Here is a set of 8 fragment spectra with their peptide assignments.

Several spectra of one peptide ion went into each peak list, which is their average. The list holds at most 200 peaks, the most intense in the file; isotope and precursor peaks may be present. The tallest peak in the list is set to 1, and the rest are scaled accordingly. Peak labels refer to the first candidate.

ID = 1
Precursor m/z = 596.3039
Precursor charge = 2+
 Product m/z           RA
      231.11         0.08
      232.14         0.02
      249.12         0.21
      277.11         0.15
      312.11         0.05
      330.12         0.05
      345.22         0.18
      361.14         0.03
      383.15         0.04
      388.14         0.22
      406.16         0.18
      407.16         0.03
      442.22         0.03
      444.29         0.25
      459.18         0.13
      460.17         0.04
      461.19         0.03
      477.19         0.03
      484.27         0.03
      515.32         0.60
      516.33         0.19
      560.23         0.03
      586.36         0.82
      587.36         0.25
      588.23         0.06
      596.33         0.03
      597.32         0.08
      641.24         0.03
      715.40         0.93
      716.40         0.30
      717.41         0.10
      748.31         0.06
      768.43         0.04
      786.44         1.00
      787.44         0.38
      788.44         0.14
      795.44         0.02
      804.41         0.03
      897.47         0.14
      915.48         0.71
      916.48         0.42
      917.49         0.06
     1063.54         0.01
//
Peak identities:
ion	m/z
y2	232.14
y3	345.22
y4	444.29
y5	515.32
y6	586.36
y7	715.40
y8	786.44
y9	915.48
b3	406.16
b4	477.19
b7	748.31
y8-H2O	768.43
y9-H2O	897.47
b3-H2O	388.14
b4-H2O	459.18
b5-H2O	588.23
a2	249.12
internal-FE	277.11
internal-EAE-H2O	312.11
internal-EAE	330.12
b3 iso1	407.16
y5 iso1	516.33
y6 iso1	587.36
y7 iso1	716.40
y7 iso2	717.41
y8 iso1	787.44
y8 iso2	788.44
y9 iso1	916.48
y9 iso2	917.49
Best hit: EFEAEAAVLGR
Match confidence: 99%
Runners-up: n/a
PTMs: none | Molecular formula: C52H82N14O18 | Calculated mass: 1190.5932 Da | Residues the ladder does not order: E1-F2, G10-R11

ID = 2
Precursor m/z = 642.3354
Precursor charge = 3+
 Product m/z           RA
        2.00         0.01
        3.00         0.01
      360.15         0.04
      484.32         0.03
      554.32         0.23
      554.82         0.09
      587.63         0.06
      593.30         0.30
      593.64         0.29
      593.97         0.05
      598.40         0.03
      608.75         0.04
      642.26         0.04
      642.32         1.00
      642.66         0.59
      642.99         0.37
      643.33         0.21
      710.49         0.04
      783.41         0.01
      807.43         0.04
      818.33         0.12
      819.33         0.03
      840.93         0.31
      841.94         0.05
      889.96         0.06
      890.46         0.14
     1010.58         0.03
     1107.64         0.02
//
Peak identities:
ion	m/z
y4	484.32
y6	710.49
y9	1010.58
y10	1107.64
y10^2	554.32
y14^2	783.41
y15^2	840.93
y16^3	593.30
b3	360.15
b7	818.33
p^3	642.32
y10^2 iso1	554.82
y16^3 iso1	593.64
y16^3 iso2	593.97
p^3 iso1	642.66
p^3 iso2	642.99
p^3 iso3	643.33
b7 iso1	819.33
Best hit: FPDSSFHPGNELLVLPR
Match confidence: 90%
Runners-up: n/a
PTMs: none | Molecular formula: C89H133N23O25 | Calculated mass: 1923.9843 Da | Residues the ladder does not order: S4-H7, G9-E11, V14-R17

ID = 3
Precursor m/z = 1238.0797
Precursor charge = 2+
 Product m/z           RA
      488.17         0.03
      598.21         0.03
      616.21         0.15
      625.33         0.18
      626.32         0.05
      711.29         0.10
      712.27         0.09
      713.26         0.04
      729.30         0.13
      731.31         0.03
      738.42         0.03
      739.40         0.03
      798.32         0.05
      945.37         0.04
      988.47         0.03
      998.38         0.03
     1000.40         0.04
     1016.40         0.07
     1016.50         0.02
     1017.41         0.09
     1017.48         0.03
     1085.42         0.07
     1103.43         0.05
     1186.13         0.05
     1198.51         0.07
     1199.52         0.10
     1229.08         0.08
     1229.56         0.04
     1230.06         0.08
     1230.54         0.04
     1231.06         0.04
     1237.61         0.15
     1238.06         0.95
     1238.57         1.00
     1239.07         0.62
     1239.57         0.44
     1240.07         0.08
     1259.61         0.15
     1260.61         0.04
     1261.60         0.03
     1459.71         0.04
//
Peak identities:
ion	m/z
y5	625.33
y6	738.42
y8	1016.50
y11	1259.61
y13	1459.71
b5	616.21
b6	729.30
b8	945.37
b9	1016.40
b10	1103.43
b5-H2O	598.21
b6-H2O	711.29
b6-NH3	712.27
b7-H2O	798.32
b9-H2O	998.38
b10-H2O	1085.42
b11-H2O	1198.51
b11-NH3	1199.52
p-H2O^2	1229.08
p-NH3^2	1229.56
p^2	1238.06
b6-NH3 iso1	713.26
p-NH3^2 iso1	1230.06
p^2 iso1	1238.57
p^2 iso2	1239.07
p^2 iso3	1239.57
y11 iso1	1260.61
y11 iso2	1261.60
Best hit: ENENELSEASIGSVDYISSLYR
Match confidence: 90%
Runners-up: n/a
PTMs: none | Molecular formula: C105H163N27O42 | Calculated mass: 2474.1449 Da | Residues the ladder does not order: E1-E5, S7-E8, G12-V14, D15-Y16, S18-R22

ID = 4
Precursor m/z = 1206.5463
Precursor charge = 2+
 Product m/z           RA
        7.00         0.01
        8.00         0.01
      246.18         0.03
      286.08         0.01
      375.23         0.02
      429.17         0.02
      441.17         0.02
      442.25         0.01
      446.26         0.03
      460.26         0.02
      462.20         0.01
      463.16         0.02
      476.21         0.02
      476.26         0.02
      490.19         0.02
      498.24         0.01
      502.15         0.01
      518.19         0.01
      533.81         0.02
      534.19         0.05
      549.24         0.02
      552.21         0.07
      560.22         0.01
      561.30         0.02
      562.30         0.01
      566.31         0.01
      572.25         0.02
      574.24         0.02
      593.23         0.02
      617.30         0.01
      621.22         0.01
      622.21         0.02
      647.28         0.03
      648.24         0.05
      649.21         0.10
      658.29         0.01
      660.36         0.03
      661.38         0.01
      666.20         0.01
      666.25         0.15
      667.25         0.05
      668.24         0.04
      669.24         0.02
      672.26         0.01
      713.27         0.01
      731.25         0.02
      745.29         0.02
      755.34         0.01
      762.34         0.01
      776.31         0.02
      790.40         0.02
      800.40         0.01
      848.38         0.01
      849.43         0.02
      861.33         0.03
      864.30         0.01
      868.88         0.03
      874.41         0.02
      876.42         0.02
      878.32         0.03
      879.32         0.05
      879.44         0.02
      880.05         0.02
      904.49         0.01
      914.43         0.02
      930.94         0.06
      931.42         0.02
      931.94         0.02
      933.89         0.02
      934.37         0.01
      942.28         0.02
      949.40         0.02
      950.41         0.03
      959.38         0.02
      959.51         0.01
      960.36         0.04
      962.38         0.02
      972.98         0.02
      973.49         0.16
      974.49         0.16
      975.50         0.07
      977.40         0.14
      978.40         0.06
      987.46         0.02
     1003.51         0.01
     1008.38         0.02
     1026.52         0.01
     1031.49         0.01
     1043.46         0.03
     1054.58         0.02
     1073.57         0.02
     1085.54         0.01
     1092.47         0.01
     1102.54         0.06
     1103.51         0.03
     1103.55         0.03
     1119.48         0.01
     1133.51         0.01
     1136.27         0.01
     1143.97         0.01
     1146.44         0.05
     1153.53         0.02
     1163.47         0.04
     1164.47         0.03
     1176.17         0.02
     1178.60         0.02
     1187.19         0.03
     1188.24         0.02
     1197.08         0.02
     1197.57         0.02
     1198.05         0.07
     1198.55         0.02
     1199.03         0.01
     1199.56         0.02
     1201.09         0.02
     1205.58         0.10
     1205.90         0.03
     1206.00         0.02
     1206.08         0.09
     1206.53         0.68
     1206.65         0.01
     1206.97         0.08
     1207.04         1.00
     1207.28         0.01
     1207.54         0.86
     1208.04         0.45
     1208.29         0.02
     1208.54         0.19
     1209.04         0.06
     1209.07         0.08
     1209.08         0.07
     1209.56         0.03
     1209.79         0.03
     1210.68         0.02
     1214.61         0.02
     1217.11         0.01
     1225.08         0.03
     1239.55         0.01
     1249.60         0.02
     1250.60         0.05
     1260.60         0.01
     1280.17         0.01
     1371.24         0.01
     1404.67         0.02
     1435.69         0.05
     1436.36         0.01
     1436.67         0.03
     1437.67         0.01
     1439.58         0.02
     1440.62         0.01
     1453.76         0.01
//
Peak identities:
ion	m/z
y2	246.18
y3	375.23
y4	561.30
y5	660.36
y8	973.49
y9	1102.54
y10	1249.60
y11	1435.69
y15^2	930.94
b5	552.21
b6	666.25
b8	878.32
b9	977.40
b10	1163.47
b12	1439.58
y16-H2O^2	987.46
b5-H2O	534.19
b6-H2O	648.24
b6-NH3	649.21
b7-H2O	745.29
b9-H2O	959.38
b9-NH3	960.36
b10-NH3	1146.44
a9	949.40
p-NH3^2	1198.05
p^2	1206.53
y4 iso1	562.30
y5 iso1	661.38
b6 iso1	667.25
b6 iso2	668.24
b6 iso3	669.24
y15^2 iso1	931.42
y8 iso1	974.49
y8 iso2	975.50
b9 iso1	978.40
y9 iso1	1103.55
b10 iso1	1164.47
p-NH3^2 iso1	1198.55
p-NH3^2 iso2	1199.03
p^2 iso1	1207.04
p^2 iso2	1207.54
p^2 iso3	1208.04
Best hit: FGDTMNPDVWFEPSEVWEVK
Match confidence: 99%
Runners-up: n/a
PTMs: none | Molecular formula: C112H154N24O34S | Calculated mass: 2411.0780 Da | Residues the ladder does not order: F1-M5, P7-D8, P13-E15, V19-K20

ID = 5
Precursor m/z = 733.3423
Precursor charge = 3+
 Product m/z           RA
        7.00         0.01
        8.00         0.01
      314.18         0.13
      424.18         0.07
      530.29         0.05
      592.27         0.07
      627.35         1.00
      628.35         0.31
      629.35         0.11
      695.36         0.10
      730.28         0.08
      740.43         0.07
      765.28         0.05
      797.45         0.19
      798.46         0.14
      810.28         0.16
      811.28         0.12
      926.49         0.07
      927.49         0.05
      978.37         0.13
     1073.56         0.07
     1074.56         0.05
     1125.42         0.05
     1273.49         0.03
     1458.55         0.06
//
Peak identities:
ion	m/z
y5	530.29
y6	627.35
y6^2	314.18
y7	740.43
y8	797.45
y9	926.49
y10	1073.56
b7	810.28
b9	978.37
b10	1125.42
b13	1458.55
internal-FFE	424.18
internal-PAFFE	592.27
y6 iso1	628.35
y6 iso2	629.35
y8 iso1	798.46
b7 iso1	811.28
y9 iso1	927.49
y10 iso1	1074.56
Best hit: FDSGC[Carbamidomethyl]GWPAFFEGLPGAINR
Match confidence: 90%
Runners-up: n/a
PTMs: carbamidomethylation on C5 | Molecular formula: C101H140N26O28S | Calculated mass: 2197.0051 Da | Residues the ladder does not order: F1-W7, P8-A9, G16-R20

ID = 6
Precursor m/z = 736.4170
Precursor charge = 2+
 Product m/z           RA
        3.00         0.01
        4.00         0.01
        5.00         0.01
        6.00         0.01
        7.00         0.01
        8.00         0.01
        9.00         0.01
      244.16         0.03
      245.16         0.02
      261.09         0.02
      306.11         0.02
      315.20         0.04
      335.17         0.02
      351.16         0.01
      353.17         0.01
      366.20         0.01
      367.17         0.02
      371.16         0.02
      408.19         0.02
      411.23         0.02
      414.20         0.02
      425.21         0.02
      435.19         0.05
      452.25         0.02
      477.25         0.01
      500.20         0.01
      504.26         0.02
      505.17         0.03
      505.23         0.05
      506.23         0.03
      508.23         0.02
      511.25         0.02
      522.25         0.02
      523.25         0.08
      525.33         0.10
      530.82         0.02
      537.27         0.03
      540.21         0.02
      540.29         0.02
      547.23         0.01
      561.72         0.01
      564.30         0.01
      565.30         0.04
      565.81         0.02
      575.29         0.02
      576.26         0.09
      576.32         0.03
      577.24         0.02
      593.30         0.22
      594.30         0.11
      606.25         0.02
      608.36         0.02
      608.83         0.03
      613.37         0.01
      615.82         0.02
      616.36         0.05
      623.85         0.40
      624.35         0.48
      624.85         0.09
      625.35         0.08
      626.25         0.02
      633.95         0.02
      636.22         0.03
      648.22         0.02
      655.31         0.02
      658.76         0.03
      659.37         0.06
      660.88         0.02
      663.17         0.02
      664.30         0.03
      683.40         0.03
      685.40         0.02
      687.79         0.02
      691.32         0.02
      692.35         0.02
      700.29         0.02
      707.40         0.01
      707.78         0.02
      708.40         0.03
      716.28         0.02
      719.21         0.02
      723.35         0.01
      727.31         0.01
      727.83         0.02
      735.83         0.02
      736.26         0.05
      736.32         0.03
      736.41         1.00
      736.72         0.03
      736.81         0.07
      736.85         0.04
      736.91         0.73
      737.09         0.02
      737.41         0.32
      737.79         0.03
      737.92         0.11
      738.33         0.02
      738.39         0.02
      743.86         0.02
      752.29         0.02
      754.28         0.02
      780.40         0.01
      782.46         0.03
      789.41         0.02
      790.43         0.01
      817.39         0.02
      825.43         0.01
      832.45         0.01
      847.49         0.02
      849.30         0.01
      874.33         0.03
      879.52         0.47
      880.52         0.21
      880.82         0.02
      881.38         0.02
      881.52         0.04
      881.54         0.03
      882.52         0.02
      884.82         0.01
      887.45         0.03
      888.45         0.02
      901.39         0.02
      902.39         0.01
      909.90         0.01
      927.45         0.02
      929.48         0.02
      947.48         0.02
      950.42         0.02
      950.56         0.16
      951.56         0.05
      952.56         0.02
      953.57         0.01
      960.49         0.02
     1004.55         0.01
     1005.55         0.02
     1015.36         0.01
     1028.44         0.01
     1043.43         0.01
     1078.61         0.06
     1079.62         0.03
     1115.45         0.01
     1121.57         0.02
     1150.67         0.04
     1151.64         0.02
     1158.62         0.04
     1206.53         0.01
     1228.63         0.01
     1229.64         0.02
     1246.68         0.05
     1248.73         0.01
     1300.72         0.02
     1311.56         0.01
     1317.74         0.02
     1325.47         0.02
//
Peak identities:
ion	m/z
y2	244.16
y3	315.20
y5	525.33
y7	683.40
y8	782.46
y9	879.52
y10	950.56
y11	1078.61
y13	1246.68
y13^2	623.85
y14	1317.74
y14^2	659.37
b6	522.25
b7	593.30
b9	789.41
b11	947.48
b14	1228.63
y14-NH3	1300.72
b6-H2O	504.26
b6-NH3	505.23
b7-H2O	575.29
b7-NH3	576.26
b11-H2O	929.48
a7	565.30
p^2	736.41
internal-PVASP	452.25
internal-PAQAPV	564.30
b6-NH3 iso1	506.23
b7 iso1	594.30
y13^2 iso1	624.35
y13^2 iso2	624.85
y13^2 iso3	625.35
y9 iso1	880.52
y9 iso2	881.52
y9 iso3	882.52
y10 iso1	951.56
y10 iso2	952.56
y10 iso3	953.57
y11 iso1	1079.62
b14 iso1	1229.64
Best hit: GPAPAQAPVASPLAPK
Match confidence: 99%
Runners-up: n/a
PTMs: none | Molecular formula: C67H110N18O19 | Calculated mass: 1470.8195 Da | Residues the ladder does not order: G1-P2, P4-A5, A10-S11, P12-L13, P15-K16

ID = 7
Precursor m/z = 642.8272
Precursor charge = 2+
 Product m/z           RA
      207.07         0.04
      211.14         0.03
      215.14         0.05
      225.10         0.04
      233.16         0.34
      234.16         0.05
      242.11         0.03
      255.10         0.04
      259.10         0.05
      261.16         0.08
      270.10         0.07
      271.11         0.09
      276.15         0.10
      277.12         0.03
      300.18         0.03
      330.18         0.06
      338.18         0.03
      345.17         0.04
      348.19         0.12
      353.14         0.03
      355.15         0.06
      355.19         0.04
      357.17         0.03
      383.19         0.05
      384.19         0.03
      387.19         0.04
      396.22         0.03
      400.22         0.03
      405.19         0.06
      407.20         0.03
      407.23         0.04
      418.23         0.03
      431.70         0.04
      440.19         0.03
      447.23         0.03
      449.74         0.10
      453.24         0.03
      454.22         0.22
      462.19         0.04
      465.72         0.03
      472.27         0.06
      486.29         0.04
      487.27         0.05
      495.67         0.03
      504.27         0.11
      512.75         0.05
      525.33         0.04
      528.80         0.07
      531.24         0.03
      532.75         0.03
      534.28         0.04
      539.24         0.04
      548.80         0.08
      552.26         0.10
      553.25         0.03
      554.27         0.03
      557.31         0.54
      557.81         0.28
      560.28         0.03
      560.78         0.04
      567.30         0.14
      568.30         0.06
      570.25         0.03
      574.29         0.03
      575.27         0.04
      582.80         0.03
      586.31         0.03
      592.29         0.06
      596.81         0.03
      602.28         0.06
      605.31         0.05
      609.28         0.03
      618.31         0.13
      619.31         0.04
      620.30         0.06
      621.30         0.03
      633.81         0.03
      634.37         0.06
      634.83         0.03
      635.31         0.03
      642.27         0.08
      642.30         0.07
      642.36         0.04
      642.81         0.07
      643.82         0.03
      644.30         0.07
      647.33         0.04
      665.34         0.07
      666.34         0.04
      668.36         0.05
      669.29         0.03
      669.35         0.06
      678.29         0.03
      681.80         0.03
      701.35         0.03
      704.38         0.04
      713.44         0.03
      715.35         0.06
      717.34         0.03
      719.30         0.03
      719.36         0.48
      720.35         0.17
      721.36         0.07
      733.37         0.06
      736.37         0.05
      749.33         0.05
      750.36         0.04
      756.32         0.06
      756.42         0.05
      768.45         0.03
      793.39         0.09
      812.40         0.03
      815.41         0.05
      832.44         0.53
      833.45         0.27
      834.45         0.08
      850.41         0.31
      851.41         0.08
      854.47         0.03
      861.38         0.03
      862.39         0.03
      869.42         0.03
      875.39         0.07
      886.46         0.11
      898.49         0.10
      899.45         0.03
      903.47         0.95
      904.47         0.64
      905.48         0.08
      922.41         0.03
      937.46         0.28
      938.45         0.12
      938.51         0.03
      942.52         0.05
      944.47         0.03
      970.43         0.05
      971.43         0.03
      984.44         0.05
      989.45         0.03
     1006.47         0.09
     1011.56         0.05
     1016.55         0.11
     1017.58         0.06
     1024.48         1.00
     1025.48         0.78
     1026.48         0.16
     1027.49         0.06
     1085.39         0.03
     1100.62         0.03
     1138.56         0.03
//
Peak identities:
ion	m/z
y2	276.15
y3	405.19
y4	552.26
y5	665.34
y6	736.37
y7	793.39
y8	850.41
y9	937.46
y10	1024.48
y10^2	512.75
b2	261.16
b3	348.19
b7	620.30
b8	733.37
b11	1138.56
y3-H2O	387.19
y5-H2O	647.33
y6-NH3	719.36
y10-H2O	1006.47
y11-H2O^2	560.28
y11-NH3^2	560.78
b3-H2O	330.18
b6-H2O	531.24
b7-H2O	602.28
b8-H2O	715.35
a2	233.16
a7	592.29
p-H2O^2	633.81
p^2	642.81
internal-FE	277.12
internal-ISSG	345.17
a2 iso1	234.16
b7 iso1	621.30
y5 iso1	666.34
y6-NH3 iso1	720.35
y6-NH3 iso2	721.36
y8 iso1	851.41
y9 iso1	938.45
y10 iso1	1025.48
y10 iso2	1026.48
y10 iso3	1027.49
Best hit: FISSGGAIFEEK
Match confidence: 99%
Runners-up: n/a
PTMs: none | Molecular formula: C59H89N13O19 | Calculated mass: 1283.6398 Da | Residues the ladder does not order: F1-I2

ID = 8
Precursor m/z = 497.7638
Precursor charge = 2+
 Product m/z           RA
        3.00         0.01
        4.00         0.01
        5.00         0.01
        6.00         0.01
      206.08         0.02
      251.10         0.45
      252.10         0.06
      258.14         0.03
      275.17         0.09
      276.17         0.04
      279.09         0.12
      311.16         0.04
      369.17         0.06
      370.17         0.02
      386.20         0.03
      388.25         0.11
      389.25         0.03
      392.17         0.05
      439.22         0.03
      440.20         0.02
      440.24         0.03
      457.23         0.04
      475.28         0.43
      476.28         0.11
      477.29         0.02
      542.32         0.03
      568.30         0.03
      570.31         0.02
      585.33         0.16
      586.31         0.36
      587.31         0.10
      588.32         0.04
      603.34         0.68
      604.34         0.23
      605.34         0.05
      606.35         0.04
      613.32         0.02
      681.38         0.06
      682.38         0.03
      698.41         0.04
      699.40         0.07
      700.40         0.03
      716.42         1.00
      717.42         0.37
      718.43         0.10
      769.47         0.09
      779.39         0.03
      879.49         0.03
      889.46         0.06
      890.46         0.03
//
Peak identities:
ion	m/z
y3	275.17
y4	388.25
y5	475.28
y6	603.34
y7	716.42
y8	879.49
y8^2	440.24
b2	279.09
b3	392.17
y3-NH3	258.14
y6-H2O	585.33
y6-NH3	586.31
y7-H2O	698.41
y7-NH3	699.40
a2	251.10
internal-QSLG	386.20
a2 iso1	252.10
y3 iso1	276.17
y4 iso1	389.25
y5 iso1	476.28
y5 iso2	477.29
y6-NH3 iso1	587.31
y6-NH3 iso2	588.32
y6 iso1	604.34
y6 iso2	605.34
y7-NH3 iso1	700.40
y7 iso1	717.42
y7 iso2	718.43
Best hit: DYLQSLGAK
Match confidence: 99%
Runners-up: n/a
PTMs: none | Molecular formula: C44H71N11O15 | Calculated mass: 993.5131 Da | Residues the ladder does not order: G7-K9

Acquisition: Sample organism: Zea mays. Which fragmentation method? CID.